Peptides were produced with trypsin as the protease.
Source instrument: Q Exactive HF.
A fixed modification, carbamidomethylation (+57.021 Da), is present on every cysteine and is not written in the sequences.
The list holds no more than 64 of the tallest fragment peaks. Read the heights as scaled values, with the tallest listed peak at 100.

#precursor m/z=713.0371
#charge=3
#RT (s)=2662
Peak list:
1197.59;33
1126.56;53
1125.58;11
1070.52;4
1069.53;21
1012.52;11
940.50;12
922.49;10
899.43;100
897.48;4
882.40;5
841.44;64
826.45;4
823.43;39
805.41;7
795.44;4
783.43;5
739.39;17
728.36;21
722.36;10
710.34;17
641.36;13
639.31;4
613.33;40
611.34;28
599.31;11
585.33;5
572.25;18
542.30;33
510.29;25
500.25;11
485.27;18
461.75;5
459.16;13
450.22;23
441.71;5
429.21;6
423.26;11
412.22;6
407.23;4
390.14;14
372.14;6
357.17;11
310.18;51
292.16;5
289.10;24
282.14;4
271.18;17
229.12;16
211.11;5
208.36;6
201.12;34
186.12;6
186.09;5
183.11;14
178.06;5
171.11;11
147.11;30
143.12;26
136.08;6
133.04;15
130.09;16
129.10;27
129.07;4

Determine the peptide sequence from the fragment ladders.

Precursor at m/z 713.0371 and 3+, hence neutral mass 2136.089 Da.

y series from the C-terminal end, starting value H2O + H+ (19.018):
y1 147.11: +128.09 = K
y2 310.18: +163.07 = Y
y3 423.26: +113.08 = L/I
y4 510.29: +87.03 = S
y5 611.34: +101.05 = T
y6 739.39: +128.05 = Q
y7 899.43: +160.04 = C(+57.02)
y8 1012.52: +113.09 = L/I
y9 1069.53: +57.01 = G
y10 1126.56: +57.03 = G
y11 1197.59: +71.03 = A
The gap from the last y ion to the whole peptide (MH+) is 939.51, which corresponds to a gap, not read here

b ladder as read from the N-terminus, with a proton (1.007) as the base:
b2 229.12: +228.11 = perhaps D + L/I, or E + V, or M + P (order unknown)
b ion 357.17: +128.05 = perhaps Q, or A + G (order unknown)
b ion 485.27: +128.10 = K
b ion 542.30: +57.03 = G
b ion 728.36: +186.06 = perhaps W, or A + D, or E + G (order unknown)
b ion 841.44: +113.08 = L/I
b ion 940.50: +99.06 = V
b ion 1125.58: +185.08 = perhaps A + N, or G + Q (order unknown)

The steps fix [228.11][128.05]KG[186.06]LVAGGLCQTSLYK, where a mass stands for residues that they leave open. L is written for L/I.

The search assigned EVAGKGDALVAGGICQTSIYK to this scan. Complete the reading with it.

228.11: EV, 228.111 by calculation
128.05: AG, 128.059 by calculation
186.06: DA, 186.064 by calculation
Whole peptide: calculated 2136.089 Da, measured 2136.089.

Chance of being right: 0.99
Annotation: internal AG at 129.07, y1-H2O at 129.10, y1-NH3 at 130.09, imm(C(cam)) at 133.04, imm(Y) at 136.08, internal VA-CO at 143.12, y1 at 147.11, internal VA at 171.11, internal AGG at 186.09, internal GK at 186.12, a2 at 201.12, b2-H2O at 211.11, b2 at 229.12, b3-H2O at 282.14, internal CQ at 289.10, y2-H2O at 292.16, y2 at 310.18, b4 at 357.17, internal CQT at 390.14, b9-H2O(2+) at 412.22, y3 at 423.26, y7-NH3(2+) at 441.71, y7(2+) at 450.22, b10-H2O(2+) at 461.75, b5 at 485.27, y4 at 510.29, b6 at 542.30, y11(2+) at 599.31, y5 at 611.34, b7-H2O at 639.31, b8-H2O at 710.34, y6-NH3 at 722.36, b8 at 728.36, y6 at 739.39, b17-H2O(2+) at 805.41, b9-H2O at 823.43, b9 at 841.44, y7-NH3 at 882.40, y7 at 899.43, b10-H2O at 922.49, b10 at 940.50, y8 at 1012.52, y9 at 1069.53, b13 at 1125.58, y10 at 1126.56, y11 at 1197.59